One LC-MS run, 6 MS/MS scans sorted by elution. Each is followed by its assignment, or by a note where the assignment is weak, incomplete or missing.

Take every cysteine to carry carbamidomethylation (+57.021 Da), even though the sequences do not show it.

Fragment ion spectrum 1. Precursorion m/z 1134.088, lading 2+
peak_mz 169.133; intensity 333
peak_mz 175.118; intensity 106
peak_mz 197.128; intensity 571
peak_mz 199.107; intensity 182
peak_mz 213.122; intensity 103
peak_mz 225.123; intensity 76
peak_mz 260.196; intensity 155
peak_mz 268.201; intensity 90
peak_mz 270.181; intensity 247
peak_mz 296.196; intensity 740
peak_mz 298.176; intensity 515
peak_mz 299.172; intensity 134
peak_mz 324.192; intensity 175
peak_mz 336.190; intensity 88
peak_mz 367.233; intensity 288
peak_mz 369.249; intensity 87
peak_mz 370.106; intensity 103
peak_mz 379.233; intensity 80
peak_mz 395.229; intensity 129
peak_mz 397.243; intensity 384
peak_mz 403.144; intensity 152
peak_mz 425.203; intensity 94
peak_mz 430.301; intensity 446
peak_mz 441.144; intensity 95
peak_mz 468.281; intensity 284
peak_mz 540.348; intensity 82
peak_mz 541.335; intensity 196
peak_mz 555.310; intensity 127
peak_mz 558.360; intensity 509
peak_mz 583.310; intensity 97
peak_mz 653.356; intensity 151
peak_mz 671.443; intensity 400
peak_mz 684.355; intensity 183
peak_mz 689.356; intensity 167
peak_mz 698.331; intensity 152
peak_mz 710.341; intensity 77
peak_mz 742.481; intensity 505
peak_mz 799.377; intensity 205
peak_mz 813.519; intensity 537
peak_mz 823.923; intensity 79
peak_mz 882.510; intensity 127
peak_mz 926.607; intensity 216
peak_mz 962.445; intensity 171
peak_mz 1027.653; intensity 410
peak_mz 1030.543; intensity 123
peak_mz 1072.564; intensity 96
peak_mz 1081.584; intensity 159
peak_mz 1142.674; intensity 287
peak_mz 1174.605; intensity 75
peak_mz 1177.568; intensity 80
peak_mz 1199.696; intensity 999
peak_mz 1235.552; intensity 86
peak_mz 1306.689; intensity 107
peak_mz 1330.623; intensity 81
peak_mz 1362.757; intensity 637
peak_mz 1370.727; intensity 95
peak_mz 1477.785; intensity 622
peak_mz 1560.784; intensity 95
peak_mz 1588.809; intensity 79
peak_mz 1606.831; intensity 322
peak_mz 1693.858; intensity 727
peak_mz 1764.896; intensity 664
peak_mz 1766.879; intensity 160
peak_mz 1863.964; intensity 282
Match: (+42.01)-M(+15.99)TLVASEDYGDTLAAIQGLLK
Estimated confidence: highly likely
Mods: acetylation on the N-terminus and oxidation on M1
Protein: Spectrin alpha chain, non-erythrocytic 1 (SPTAN1, Q13813)
Organism: Homo sapiens
Measured neutral mass: 2266.161 Da
Explained peaks: 260.196 = y2 +LK, 430.301 = y4 +GL, 558.360 = y5 +Q, 671.443 = y6 +I, 742.481 = y7 +A, 813.519 = y8 +A, 926.607 = y9 +L, 1027.653 = y10 +T, 1142.674 = y11 +D, 1199.696 = y12 +G, 1362.757 = y13 +Y, 1477.785 = y14 +D, 1606.831 = y15 +E, 1693.858 = y16 +S, 1764.896 = y17 +A, 1863.964 = y18 +V, 541.335 = y5-NH3, 1588.809 = y15-H2O, 1030.543 = y20-H2O²⁺, 299.172 = int. IQG, 369.249 = int. LAAI, 403.144 = int. ASED

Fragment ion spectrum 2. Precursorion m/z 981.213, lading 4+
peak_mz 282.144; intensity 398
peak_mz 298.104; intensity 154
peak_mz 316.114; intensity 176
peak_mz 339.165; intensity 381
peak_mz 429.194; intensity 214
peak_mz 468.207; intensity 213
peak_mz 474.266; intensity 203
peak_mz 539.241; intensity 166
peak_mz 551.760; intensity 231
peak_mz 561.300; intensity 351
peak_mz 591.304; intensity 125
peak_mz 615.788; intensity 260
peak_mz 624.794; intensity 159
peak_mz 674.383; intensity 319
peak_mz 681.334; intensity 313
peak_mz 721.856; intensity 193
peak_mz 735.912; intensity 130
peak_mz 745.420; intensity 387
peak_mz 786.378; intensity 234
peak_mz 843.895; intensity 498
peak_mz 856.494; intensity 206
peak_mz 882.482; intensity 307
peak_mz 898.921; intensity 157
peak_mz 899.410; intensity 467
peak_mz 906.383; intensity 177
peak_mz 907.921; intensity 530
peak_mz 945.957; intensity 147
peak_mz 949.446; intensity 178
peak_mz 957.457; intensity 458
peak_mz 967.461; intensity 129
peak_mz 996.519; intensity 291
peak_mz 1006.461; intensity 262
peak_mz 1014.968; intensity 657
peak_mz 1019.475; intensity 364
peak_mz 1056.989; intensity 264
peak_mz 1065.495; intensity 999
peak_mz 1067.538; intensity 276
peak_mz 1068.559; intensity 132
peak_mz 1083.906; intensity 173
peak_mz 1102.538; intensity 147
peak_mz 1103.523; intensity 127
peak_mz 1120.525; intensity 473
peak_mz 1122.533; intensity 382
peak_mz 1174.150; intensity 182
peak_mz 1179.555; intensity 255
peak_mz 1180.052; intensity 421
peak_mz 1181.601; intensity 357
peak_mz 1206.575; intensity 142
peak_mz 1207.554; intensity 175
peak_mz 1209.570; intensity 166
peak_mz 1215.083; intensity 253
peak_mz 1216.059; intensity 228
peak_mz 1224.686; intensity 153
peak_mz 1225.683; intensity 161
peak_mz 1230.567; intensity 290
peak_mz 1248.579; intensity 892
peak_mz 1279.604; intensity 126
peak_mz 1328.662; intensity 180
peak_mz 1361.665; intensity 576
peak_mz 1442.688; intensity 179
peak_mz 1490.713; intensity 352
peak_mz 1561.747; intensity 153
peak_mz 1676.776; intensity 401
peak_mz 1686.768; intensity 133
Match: (+42.01)-EIGEATEHLTQLEADLTDVQDENFNANHALSGLER
Estimated confidence: almost certain
Mods: acetylation on the N-terminus
Protein: Laminin subunit beta-2 (LAMB2, P55268)
Organism: Homo sapiens
Measured neutral mass: 3920.823 Da
Explained peaks: 474.266 = y4, 561.300 = y5 +S, 674.383 = y6 +L, 745.420 = y7 +A, 882.482 = y8 +H, 996.519 = y9 +N, 1181.601 = y11 +NA, 591.304 = y11²⁺, 1328.662 = y12 +F, 1442.688 = y13 +N, 721.856 = y13²⁺, 786.378 = y14²⁺ +E, 1686.768 = y15 +D, 843.895 = y15²⁺, 907.921 = y16²⁺ +Q, 957.457 = y17²⁺ +V, 1014.968 = y18²⁺ +D, 1065.495 = y19²⁺ +T, 1179.555 = y21²⁺ +DL, 1215.083 = y22²⁺ +A, 1279.604 = y23²⁺ +E, 967.461 = y26³⁺ +TQL, 898.921 = y16-H2O²⁺, 899.410 = y16-NH3²⁺, 1006.461 = y18-NH3²⁺, 1056.989 = y19-NH3²⁺, 1206.575 = y22-NH3²⁺, 298.104 = int. EAD-H2O, 316.114 = int. EAD, 429.194 = int. LEAD, 1180.052 = y21²⁺+i

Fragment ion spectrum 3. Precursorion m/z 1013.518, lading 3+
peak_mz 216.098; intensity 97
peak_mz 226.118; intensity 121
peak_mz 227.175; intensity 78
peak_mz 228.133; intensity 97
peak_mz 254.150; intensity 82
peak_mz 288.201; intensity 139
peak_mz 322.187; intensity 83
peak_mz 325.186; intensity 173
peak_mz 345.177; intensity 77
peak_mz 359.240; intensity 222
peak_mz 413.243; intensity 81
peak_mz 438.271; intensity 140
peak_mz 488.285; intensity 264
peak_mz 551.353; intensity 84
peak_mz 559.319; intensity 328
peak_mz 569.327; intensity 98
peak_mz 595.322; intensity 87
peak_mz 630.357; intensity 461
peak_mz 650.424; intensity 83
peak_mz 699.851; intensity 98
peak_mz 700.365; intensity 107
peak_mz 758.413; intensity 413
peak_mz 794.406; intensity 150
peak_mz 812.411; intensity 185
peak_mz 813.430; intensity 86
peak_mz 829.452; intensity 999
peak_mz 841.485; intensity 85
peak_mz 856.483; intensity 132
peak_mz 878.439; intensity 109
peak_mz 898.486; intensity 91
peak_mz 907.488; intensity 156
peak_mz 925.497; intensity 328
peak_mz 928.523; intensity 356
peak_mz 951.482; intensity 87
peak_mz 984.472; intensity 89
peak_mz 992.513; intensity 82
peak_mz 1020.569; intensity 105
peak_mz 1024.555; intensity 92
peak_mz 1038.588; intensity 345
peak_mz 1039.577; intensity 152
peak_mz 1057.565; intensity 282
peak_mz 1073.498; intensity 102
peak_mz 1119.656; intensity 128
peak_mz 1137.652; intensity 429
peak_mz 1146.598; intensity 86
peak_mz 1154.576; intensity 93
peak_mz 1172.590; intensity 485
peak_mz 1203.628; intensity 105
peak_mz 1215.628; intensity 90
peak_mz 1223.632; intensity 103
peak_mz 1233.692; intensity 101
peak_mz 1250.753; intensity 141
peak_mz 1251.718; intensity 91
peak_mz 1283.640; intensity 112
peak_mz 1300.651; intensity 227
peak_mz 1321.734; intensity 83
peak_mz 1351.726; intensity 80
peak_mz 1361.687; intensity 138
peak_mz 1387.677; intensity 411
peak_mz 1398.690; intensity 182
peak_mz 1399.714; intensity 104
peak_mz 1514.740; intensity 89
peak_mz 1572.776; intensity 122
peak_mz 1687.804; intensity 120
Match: INTGTPQ(+0.98)VLLVLTDGQSQDEVAQAAEALR
Estimated confidence: more likely than not
Also possible: IN(+0.98)TGTPQVLLVLTDGQSQDEVAQAAEALR (less likely)
Protein: Collagen alpha-6(VI) chain (COL6A6, A6NMZ7)
Organism: Homo sapiens
Measured neutral mass: 3037.532 Da
Explained peaks under the best match: 288.201 = y2 +LR, 359.240 = y3 +A, 488.285 = y4 +E, 559.319 = y5 +A, 630.357 = y6 +A, 758.413 = y7 +Q, 829.452 = y8 +A, 928.523 = y9 +V, 1057.565 = y10 +E, 1172.590 = y11 +D, 1300.651 = y12 +Q, 1387.677 = y13 +S, 1572.776 = y15 +GQ, 1687.804 = y16 +D, 951.482 = y18²⁺ +LT, 228.133 = b2 +IN, 812.411 = b8, 925.497 = b9 +L, 1038.588 = b10 +L, 1137.652 = b11 +V, 1250.753 = b12 +L, 1154.576 = y11-H2O, 1283.640 = y12-NH3, 794.406 = b8-H2O, 907.488 = b9-H2O, 1020.569 = b10-H2O, 1119.656 = b11-H2O, 1233.692 = b12-NH3, 216.098 = int. NT, 227.175 = int. LL

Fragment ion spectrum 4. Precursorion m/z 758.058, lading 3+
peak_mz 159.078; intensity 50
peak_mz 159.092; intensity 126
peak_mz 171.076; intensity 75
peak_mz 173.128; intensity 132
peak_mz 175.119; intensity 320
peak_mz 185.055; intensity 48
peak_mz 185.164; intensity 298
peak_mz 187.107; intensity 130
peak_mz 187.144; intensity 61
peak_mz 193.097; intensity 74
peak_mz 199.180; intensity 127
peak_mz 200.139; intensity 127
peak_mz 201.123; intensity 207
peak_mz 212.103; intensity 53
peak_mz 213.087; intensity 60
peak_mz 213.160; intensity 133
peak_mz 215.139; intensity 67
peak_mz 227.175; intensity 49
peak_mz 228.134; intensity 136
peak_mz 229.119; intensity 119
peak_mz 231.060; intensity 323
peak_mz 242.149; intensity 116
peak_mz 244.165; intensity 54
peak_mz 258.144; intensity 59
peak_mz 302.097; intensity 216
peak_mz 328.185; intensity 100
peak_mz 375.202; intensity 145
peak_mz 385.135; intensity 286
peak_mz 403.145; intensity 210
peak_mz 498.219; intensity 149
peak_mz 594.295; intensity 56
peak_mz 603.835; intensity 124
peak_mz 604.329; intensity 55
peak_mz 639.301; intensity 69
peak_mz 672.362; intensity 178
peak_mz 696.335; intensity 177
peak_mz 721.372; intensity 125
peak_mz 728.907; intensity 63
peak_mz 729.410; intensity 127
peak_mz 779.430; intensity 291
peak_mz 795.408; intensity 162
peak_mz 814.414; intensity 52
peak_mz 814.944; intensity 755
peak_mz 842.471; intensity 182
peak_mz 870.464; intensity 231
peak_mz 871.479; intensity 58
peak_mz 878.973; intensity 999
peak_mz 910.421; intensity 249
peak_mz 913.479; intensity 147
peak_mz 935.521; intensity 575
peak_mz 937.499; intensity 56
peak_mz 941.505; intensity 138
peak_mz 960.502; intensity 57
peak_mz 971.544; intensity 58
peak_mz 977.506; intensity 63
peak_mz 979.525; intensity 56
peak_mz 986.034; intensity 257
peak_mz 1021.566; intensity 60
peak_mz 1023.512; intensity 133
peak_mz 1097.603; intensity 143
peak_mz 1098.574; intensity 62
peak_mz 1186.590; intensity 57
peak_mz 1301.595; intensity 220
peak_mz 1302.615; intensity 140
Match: DN(+0.98)ATLQATLHAARDTLASVFR
Estimated confidence: almost certain
Mods: deamidation on N2
Protein: Laminin subunit alpha-5 (LAMA5, O15230)
Organism: Homo sapiens
Measured neutral mass: 2271.152 Da
Explained peaks: 175.119 = y1 +R, 603.835 = y11²⁺, 672.362 = y12²⁺ +H, 728.907 = y13²⁺ +L, 779.430 = y14²⁺ +T, 814.944 = y15²⁺ +A, 878.973 = y16²⁺ +Q, 935.521 = y17²⁺ +L, 986.034 = y18²⁺ +T, 1021.566 = y19²⁺ +A, 231.060 = b2 +DN(+0.98), 302.097 = b3 +A, 403.145 = b4 +T, 870.464 = y16-NH3²⁺, 385.135 = b4-H2O, 498.219 = b5-H2O, 159.078 = int. AS, 187.107 = int. SV, 187.144 = int. TL-CO, 215.139 = int. TL, 242.149 = int. LQ, 258.144 = int. ASV

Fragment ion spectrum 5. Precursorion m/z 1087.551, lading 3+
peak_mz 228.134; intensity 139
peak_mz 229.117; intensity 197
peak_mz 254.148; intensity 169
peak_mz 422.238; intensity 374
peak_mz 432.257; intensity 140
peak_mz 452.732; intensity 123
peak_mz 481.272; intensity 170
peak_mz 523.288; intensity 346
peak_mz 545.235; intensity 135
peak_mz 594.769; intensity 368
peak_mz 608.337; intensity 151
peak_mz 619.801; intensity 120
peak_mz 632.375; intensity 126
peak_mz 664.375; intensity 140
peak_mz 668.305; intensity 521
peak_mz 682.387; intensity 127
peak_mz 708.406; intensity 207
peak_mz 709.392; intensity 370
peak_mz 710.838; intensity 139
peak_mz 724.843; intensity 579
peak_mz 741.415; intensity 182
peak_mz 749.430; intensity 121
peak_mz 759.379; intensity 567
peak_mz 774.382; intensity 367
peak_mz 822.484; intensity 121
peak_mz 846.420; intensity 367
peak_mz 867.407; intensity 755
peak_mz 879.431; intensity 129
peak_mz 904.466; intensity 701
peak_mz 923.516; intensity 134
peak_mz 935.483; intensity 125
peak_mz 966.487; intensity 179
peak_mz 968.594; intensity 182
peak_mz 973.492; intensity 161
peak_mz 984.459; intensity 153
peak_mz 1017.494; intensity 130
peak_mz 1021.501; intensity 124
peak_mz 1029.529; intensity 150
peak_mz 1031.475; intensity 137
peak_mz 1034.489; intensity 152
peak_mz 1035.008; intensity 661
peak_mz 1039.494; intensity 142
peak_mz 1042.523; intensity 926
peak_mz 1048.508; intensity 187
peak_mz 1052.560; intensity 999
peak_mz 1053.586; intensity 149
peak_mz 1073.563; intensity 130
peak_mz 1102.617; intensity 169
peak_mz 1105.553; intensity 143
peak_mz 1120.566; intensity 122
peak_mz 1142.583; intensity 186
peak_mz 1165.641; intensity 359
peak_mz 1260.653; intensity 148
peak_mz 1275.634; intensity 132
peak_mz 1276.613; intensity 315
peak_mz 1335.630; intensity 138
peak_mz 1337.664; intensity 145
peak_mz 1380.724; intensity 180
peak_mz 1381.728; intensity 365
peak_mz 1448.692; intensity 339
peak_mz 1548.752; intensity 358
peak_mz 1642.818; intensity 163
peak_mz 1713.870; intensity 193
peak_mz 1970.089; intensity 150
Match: SIGSEPHEDHVFLVAN(+0.98)FSQIETLTSVFQK
Estimated confidence: highly likely
Mods: deamidation on N16
Protein: Matrilin-2 (MATN2, O00339)
Organism: Homo sapiens
Measured neutral mass: 3259.631 Da
Explained peaks: 422.238 = y3 +FQK, 608.337 = y5 +SV, 709.392 = y6 +T, 822.484 = y7 +L, 923.516 = y8 +T, 1052.560 = y9 +E, 1165.641 = y10 +I, 1380.724 = y12 +SQ, 1642.818 = y14 +N(+0.98)F, 1713.870 = y15 +A, 545.235 = b10²⁺, 594.769 = b11²⁺ +V, 668.305 = b12²⁺ +F, 1448.692 = b13 +L, 724.843 = b13²⁺, 774.382 = b14²⁺ +V, 867.407 = b16²⁺ +AN(+0.98), 984.459 = b18²⁺ +FS, 1048.508 = b19²⁺ +Q, 1276.613 = b23²⁺, 1039.494 = b19-H2O²⁺, 1548.752 = b28-H2O²⁺

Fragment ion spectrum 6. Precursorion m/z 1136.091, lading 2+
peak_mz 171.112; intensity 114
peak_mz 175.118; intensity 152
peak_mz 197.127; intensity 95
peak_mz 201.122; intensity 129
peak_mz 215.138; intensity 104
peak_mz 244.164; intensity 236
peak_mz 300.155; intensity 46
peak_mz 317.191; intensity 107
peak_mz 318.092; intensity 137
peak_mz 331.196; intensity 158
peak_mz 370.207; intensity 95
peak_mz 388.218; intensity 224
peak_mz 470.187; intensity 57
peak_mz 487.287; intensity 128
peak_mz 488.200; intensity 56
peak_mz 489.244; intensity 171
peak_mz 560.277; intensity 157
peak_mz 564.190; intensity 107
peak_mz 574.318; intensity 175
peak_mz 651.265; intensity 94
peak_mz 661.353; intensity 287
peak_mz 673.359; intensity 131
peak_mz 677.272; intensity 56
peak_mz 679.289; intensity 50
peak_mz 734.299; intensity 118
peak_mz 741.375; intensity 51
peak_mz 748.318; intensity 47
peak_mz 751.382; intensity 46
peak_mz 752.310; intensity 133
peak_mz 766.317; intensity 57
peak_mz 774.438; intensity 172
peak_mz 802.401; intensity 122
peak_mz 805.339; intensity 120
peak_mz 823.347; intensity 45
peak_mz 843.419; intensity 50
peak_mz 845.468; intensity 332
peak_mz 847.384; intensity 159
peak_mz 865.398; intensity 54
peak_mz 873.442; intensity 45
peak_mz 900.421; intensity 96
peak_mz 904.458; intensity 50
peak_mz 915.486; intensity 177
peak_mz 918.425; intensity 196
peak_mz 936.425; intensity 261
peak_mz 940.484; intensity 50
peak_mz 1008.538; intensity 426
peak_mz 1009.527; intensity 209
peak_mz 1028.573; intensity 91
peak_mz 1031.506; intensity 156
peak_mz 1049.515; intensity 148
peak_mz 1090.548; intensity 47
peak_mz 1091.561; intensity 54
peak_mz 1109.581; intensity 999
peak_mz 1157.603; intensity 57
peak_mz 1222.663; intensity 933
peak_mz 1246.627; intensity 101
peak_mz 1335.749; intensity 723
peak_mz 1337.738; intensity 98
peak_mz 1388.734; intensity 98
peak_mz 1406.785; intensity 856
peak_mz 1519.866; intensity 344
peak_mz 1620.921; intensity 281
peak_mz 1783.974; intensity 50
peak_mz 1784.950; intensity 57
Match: GISDN(+0.98)YTLALITYALSSVGSPK
Estimated confidence: almost certain
Mods: deamidation on N5
Protein: CD109 antigen (CD109, Q6YHK3)
Organism: Homo sapiens
Measured neutral mass: 2270.167 Da
Explained peaks: 244.164 = y2 +PK, 331.196 = y3 +S, 388.218 = y4 +G, 487.287 = y5 +V, 574.318 = y6 +S, 661.353 = y7 +S, 774.438 = y8 +L, 845.468 = y9 +A, 1008.538 = y10 +Y, 1109.581 = y11 +T, 1222.663 = y12 +I, 1335.749 = y13 +L, 1406.785 = y14 +A, 1519.866 = y15 +L, 1620.921 = y16 +T, 1783.974 = y17 +Y, 171.112 = b2 +GI, 488.200 = b5 +SDN(+0.98), 651.265 = b6 +Y, 752.310 = b7 +T, 865.398 = b8 +L, 936.425 = b9 +A, 1049.515 = b10 +L, 370.207 = y4-H2O, 1091.561 = y11-H2O, 470.187 = b5-H2O, 734.299 = b7-H2O, 847.384 = b8-H2O, 918.425 = b9-H2O, 1031.506 = b10-H2O, 1246.627 = b12-NH3, 197.127 = int. TL-H2O, 201.122 = int. IS, 215.138 = int. TL, 318.092 = int. SDN(+0.98)

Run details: Source species: Homo sapiens. Sample details: material: lung tissue; clinical group: lung adenocarcinoma tumor; method: nanoLC-MS/MS, Q Exactive Plus, data-dependent, label-free. Digest: trypsin. Fragmentation technique: HCD.